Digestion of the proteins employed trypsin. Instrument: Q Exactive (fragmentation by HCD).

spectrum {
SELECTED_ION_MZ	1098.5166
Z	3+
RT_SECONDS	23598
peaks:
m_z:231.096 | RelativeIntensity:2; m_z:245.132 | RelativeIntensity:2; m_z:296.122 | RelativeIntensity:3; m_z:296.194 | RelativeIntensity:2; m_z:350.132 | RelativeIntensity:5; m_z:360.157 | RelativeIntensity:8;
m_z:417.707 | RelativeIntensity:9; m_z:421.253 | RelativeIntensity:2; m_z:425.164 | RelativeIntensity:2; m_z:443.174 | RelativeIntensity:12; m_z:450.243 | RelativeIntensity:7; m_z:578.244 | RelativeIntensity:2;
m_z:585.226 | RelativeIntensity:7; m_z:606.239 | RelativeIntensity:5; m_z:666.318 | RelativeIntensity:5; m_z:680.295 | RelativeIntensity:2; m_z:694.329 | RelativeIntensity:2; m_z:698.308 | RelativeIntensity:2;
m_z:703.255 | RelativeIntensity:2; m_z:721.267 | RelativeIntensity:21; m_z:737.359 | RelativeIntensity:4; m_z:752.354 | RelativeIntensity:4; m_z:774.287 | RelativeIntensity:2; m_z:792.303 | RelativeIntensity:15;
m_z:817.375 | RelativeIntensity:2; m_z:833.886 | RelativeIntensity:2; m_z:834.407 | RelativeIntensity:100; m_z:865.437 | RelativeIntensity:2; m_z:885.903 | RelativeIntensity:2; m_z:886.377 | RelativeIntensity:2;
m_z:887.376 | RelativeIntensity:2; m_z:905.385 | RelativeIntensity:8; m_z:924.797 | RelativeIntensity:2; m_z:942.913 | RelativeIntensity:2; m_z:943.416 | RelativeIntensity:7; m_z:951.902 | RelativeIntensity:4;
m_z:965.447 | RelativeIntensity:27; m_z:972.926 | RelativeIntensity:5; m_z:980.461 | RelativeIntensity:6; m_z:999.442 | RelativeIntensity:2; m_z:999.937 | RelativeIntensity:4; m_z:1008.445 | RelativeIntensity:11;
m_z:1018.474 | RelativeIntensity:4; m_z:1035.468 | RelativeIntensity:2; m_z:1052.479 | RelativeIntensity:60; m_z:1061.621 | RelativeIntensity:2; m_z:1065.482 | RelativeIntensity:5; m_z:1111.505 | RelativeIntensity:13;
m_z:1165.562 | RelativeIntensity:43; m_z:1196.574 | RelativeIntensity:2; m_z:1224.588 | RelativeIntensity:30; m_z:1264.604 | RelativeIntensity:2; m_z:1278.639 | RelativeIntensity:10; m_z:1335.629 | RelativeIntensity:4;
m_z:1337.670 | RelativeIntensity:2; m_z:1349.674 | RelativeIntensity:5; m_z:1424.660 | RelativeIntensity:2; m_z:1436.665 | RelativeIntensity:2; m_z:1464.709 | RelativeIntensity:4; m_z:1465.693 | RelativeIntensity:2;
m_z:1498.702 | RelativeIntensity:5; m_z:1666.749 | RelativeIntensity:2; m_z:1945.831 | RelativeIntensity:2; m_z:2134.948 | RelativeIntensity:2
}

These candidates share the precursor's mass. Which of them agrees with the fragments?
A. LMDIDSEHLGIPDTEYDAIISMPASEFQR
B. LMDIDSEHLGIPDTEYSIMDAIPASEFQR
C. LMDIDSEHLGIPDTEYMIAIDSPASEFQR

Answer: A, LMDIDSEHLGIPDTEYDAIISMPASEFQR.

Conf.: high
Annotation: 231.10 [int(TE)]; 245.13 [b2]; 350.13 [int(YDA)]; 360.16 [b3]; 417.71 [y7++]; 421.25 [int(HLGI)]; 443.17 [int(PDTE)]; 450.24 [y3]; 606.24 [int(PDTEY)]; 666.32 [y5]; 721.27 [int(PDTEYD)]; 737.36 [y6]; 817.38 [y7-NH3]; 833.89 [b15++]; 834.41 [y7]; 965.45 [y8]; 972.93 [b17++]; 999.44 [b18-H2O++]; 999.94 [b18-H2O++ M+1]; 1008.45 [b18++]; 1035.47 [y18++]; 1052.48 [y9]; 1111.51 [b10]; 1165.56 [y10]; 1224.59 [b11]; 1278.64 [y11]; 1349.67 [y12]; 1436.67 [b13]; 1464.71 [y13]; 1666.75 [b15]